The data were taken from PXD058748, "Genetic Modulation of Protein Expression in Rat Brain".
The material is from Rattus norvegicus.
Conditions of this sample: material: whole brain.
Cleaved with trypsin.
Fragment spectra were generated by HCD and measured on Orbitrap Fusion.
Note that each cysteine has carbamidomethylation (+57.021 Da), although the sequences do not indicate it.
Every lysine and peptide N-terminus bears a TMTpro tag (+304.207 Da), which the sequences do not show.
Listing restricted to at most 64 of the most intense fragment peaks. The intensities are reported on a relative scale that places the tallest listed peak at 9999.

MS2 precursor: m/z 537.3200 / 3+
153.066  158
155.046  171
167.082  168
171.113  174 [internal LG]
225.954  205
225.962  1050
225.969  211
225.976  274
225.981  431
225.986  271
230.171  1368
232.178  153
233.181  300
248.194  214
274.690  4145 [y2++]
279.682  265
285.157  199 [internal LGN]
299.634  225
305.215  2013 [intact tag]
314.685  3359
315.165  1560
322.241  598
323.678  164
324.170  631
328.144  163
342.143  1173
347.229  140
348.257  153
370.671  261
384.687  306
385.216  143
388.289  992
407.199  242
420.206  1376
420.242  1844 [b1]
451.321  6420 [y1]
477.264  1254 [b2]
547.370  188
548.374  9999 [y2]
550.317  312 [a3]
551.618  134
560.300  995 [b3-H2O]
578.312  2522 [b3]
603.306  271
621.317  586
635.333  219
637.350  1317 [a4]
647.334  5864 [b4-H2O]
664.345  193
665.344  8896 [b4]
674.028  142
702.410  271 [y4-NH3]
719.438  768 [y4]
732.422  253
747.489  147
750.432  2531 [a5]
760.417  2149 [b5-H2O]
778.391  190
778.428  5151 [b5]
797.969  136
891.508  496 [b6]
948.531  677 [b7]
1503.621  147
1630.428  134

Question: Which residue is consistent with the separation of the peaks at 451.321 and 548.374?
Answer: The peaks are 97.053 apart, matching proline (P) with residue mass 97.053.

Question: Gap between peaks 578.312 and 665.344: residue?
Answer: Here the gap is 87.032, a match for serine (S) with its residue mass of 87.032.

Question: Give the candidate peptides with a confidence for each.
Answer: DGTSLLGNPK [0.99]